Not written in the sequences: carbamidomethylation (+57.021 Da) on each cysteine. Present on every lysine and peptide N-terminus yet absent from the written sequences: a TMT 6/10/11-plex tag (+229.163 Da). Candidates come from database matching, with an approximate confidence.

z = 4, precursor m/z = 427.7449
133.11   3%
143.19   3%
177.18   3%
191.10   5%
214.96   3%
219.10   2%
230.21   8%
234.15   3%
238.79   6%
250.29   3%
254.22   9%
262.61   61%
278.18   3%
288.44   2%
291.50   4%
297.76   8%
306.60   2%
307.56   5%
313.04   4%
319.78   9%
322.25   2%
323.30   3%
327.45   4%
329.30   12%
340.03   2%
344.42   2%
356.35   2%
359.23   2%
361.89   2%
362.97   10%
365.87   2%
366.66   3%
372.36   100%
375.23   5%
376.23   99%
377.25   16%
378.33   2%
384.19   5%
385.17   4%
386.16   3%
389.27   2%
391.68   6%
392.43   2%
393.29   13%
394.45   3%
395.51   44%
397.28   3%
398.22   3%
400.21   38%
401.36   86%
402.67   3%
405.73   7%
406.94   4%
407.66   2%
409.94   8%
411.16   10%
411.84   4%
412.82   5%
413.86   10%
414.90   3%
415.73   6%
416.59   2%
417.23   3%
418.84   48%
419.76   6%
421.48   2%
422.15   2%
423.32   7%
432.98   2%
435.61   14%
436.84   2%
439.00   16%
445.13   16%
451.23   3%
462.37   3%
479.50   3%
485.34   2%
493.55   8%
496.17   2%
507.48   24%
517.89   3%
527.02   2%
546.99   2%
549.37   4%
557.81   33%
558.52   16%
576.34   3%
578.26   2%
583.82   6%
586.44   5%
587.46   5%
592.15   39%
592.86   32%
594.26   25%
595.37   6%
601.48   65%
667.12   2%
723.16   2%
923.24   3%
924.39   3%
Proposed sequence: RRQDSLESMK
Assignment confidence: very high
Close rivals: none close
PTMs: only the fixed ones
Chemical formula: C65[13C]8H128N20[15N]2O22S
Explained intensity: 53%
Bonds covered: 7 of 9
Protein's organism: Homo sapiens
Measured neutral mass: 1706.950 Da
Residues whose order the peaks leave open: R1-R2, Q3-D4
Matched peaks:
* 376.23 = y1
* 507.48 = y2
* 254.22 = y2(2+)
* 594.26 = y3
* 297.76 = y3(2+)
* 418.84 = y5(2+)
* 462.37 = y6(2+)
* 583.82 = y8(2+)
* 393.29 = b4(2+)
* 493.55 = b6(2+)
* 329.30 = b6(3+)
* 557.81 = b7(2+)
* 372.36 = b7(3+)
* 601.48 = b8(2+)
* 401.36 = b8(3+)
* 445.13 = b9(3+)
* 576.34 = y3-H2O
* 409.94 = y5-H2O(2+)
* 377.25 = y1 iso1
* 595.37 = y3 iso1

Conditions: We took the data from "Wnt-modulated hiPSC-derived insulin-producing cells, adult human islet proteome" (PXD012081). This one is from Homo sapiens. The sample: run type: fraction series; material: hiPSC-derived pancreatic endocrine cells and adult pancreatic islets (mixed in TMT pool); extract: basic pH reversed-phase peptide fraction. The proteins underwent trypsin digestion. These are CID spectra acquired on Orbitrap Fusion. Fragments were measured at unit resolution, so match them within 0.5 m/z.